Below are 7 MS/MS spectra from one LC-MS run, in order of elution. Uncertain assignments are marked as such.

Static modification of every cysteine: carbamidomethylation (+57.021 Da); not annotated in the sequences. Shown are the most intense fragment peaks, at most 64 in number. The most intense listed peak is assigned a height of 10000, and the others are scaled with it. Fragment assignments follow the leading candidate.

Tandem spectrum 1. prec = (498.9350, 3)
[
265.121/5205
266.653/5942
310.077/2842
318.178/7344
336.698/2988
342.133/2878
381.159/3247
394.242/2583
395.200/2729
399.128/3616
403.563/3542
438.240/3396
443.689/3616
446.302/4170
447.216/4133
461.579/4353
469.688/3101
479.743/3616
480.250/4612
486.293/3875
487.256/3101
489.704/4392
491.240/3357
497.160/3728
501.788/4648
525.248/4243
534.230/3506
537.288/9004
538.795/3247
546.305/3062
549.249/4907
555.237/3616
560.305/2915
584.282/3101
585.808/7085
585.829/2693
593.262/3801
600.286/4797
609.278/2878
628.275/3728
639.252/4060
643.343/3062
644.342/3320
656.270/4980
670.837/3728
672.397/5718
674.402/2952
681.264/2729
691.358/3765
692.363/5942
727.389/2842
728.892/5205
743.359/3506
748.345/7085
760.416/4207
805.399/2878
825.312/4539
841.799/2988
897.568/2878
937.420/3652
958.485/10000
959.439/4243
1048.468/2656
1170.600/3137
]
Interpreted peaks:
y4	446.302
y6 +PE	672.397
y6^2	336.698
y9^2 +HYT	537.288
y10 +P	1170.600
y10^2	585.808
y12^2 +PN	691.358
b9^2	525.248
b7-18	805.399
What it could be:
- LPNPHYTPEISVK [highly likely, 90%]
Theoretical neutral mass: 1493.7878 Da
Explained intensity: 17%

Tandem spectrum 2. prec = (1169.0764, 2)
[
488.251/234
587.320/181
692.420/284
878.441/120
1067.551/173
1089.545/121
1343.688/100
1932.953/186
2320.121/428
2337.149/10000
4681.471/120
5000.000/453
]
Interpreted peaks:
y6	692.420
y9 +CNT	1067.551
y11 +IY	1343.688
y16	1932.953
b4-18	488.251
b5-18	587.320
b9-18	1089.545
precursor	2337.149
What it could be:
- LYQTVQCTIYCNTPVHLAR [about even, 60%]

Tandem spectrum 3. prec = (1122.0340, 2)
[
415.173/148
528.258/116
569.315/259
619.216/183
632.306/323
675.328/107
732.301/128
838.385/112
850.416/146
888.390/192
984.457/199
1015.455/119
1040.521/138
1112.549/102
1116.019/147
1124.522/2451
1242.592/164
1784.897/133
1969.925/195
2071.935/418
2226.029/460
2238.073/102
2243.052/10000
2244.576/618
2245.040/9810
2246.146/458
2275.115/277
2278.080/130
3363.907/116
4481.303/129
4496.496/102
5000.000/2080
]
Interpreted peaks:
y5	569.315
y9	1040.521
y11 +AM	1242.592
y16	1784.897
b5	619.216
b6 +L	732.301
b8 +GV	888.390
b9-17	984.457
precursor	2243.052
What it could be:
- DNTQCLGVIAMNLEDGSLHR [about even, 45%]
- DNTQCIGVIAMNLEDGSLHR [about even, 45%]
These differ only by I and L, which have the same mass.

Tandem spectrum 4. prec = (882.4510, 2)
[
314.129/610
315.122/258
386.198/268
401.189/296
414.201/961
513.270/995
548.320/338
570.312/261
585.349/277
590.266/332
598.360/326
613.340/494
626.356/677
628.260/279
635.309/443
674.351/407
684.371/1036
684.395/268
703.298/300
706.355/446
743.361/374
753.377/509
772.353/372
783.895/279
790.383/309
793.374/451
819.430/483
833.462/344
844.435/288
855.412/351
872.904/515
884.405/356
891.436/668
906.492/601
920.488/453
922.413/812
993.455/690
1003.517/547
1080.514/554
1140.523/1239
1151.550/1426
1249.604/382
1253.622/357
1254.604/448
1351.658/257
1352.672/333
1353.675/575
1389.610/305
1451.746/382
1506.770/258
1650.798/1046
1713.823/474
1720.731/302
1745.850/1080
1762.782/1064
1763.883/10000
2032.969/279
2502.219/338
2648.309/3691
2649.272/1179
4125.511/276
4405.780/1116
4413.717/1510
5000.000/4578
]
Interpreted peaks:
y5	635.309
y6 +A	706.355
y7 +L	819.430
y8 +T	920.488
y9 +C	1080.514
y10 +A	1151.550
y12 +TV	1351.658
y15 +PAM	1650.798
b6	613.340
b7 +A	684.371
precursor	1763.883
What it could be:
- LPAMTVACTLAESFPR [highly likely, 90%]
Theoretical neutral mass: 1762.8746 Da
Explained intensity: 33%
Apparently also in the isolation window: NEAVVLFAENNFWGR/2 at m/z 883.44, with b4 414.201, b5 513.270, y6 793.374, y7 922.413, y8 993.455, y9 1140.523, y11 1352.672, y12 1451.746

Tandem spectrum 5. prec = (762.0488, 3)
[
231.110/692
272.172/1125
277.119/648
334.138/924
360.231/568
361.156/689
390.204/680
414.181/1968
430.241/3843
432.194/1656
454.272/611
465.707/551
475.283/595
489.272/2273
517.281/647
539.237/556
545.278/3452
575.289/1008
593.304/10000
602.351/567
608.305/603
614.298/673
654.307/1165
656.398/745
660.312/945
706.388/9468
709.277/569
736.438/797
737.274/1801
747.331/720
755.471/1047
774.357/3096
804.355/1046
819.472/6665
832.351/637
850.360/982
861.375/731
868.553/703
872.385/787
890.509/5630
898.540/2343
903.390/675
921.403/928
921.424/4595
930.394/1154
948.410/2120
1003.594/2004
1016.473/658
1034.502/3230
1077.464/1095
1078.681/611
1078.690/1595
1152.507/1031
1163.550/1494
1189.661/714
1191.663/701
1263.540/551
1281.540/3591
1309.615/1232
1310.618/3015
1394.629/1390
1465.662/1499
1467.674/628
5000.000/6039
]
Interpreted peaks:
y2 +PR	272.172
y4 +GT	430.241
y5 +Y	593.304
y6 +I	706.388
y7 +L	819.472
y8 +A	890.509
y9 +L	1003.594
y11 +GE	1189.661
b3 +CVT	361.156
b4 +A	432.194
b5 +I	545.278
b7 +SD	747.331
b8 +G	804.355
b9 +G	861.375
b10 +S	948.410
b12 +FG	1152.507
b13 +E	1281.540
b14 +L	1394.629
b15 +A	1465.662
y5-18	575.289
b4-18	414.181
b6-18	614.298
b10-18	930.394
b11-18	1077.464
b13-18	1263.540
a5	517.281
FGE internal	334.138
What it could be:
- CVTAISDGGSFGELALIYGTPR [almost certain, 99%]
Theoretical neutral mass: 2283.1205 Da
Explained intensity: 57%

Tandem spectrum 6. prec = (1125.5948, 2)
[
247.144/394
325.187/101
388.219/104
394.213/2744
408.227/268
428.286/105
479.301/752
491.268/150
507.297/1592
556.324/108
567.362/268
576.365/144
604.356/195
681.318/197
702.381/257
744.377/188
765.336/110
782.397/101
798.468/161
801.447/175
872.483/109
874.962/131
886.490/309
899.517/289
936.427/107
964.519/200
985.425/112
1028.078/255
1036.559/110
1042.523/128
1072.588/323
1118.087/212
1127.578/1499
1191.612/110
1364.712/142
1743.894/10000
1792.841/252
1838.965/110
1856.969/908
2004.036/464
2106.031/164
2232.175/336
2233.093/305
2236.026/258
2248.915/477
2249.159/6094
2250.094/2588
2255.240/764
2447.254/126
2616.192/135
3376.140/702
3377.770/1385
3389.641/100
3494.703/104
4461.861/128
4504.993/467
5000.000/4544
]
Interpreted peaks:
y6	702.381
y7 +V	801.447
y8 +Y	964.519
y12	1364.712
y16	1743.894
y17 +I	1856.969
y18 +F	2004.036
b2 +FV	247.144
b3 +F	394.213
b4 +I	507.297
b5 +P	604.356
b8 +PNA	886.490
b10 +SV	1072.588
y17-18	1838.965
a4	479.301
What it could be:
- FVFIPPNASVDVYVGEQLQK [highly likely, 90%]
Theoretical neutral mass: 2249.1732 Da
Explained intensity: 44%

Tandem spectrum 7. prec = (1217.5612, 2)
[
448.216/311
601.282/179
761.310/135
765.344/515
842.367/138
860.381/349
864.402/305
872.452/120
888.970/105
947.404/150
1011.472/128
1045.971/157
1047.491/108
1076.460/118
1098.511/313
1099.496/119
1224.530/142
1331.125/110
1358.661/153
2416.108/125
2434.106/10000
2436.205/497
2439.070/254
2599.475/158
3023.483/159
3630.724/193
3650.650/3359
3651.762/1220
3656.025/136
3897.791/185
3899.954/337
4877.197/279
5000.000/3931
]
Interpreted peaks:
y4	448.216
y7 +TSE	765.344
y8 +V	864.402
y9 +F	1011.472
y10 +S	1098.511
y12 +FI	1358.661
y18^2	1045.971
b5	601.282
b6 +C	761.310
b7 +V	860.381
b8 +S	947.404
b9 +E	1076.460
b7-18	842.367
precursor	2434.106
What it could be:
- ETIQECVSEFISFVTSEASDR [highly likely, 90%]
Theoretical neutral mass: 2433.1006 Da
Explained intensity: 53%

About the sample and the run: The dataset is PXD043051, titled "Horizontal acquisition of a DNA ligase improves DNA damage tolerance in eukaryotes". The sample under study is from Adineta vaga. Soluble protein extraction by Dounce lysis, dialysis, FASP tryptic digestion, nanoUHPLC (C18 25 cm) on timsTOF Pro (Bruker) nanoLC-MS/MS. Sample details: material: whole animal soluble protein extract. The peptides come from proteins digested with trypsin. Measurements were performed with timsTOF Pro as the instrument.